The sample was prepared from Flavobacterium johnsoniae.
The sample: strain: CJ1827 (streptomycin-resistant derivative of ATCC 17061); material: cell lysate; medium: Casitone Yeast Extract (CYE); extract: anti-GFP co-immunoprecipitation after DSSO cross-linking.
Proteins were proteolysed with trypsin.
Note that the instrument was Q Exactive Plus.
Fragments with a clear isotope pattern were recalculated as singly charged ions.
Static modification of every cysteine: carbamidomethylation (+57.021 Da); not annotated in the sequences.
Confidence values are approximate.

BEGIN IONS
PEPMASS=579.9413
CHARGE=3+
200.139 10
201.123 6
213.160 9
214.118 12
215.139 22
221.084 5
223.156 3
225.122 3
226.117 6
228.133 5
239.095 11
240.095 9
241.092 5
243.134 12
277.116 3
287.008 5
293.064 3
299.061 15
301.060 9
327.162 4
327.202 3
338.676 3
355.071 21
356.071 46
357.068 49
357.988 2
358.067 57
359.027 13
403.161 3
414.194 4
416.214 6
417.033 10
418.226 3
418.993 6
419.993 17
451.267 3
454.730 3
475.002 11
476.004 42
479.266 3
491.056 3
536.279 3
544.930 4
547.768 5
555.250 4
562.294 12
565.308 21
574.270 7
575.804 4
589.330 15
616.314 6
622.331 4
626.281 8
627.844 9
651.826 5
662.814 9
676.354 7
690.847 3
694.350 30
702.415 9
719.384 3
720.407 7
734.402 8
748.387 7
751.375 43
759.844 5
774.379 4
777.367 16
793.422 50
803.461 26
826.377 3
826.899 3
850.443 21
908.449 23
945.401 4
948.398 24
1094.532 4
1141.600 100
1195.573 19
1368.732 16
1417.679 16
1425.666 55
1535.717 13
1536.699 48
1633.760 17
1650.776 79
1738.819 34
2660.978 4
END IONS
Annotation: y4 = 565.31 | y5 +E = 694.35 | y6 +V = 793.42 | y7 +D = 908.45 | y7^2+ = 454.73 | y8 +W = 1094.53 | y8^2+ = 547.77 | y9 +T = 1195.57 | y10^2+ +E = 662.81 | y11 +T = 1425.67 | y12^2+ +Q = 777.37 | y13 +P = 1650.78 | b4 = 414.19 | b8 = 945.40 | y5-H2O^2+ = 338.68 | y12-H2O = 1535.72 | y12-NH3 = 1536.70 | y13-NH3 = 1633.76 | b6-H2O = 626.28 | precursor-NH3^3+ = 574.27 | internal TWD = 403.16
Candidate peptides:
1. SPQTETWDVEFRDK	0.99
Theoretical neutral mass: 1736.8006 Da
Mass error: +0.9 ppm
Cleavages seen: 10 of 13
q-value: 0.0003
Protein match: Uncharacterized protein (SAMN05444388_10644, A0A1M5PU15)
Location: 48-61
Protein's organism: Flavobacterium johnsoniae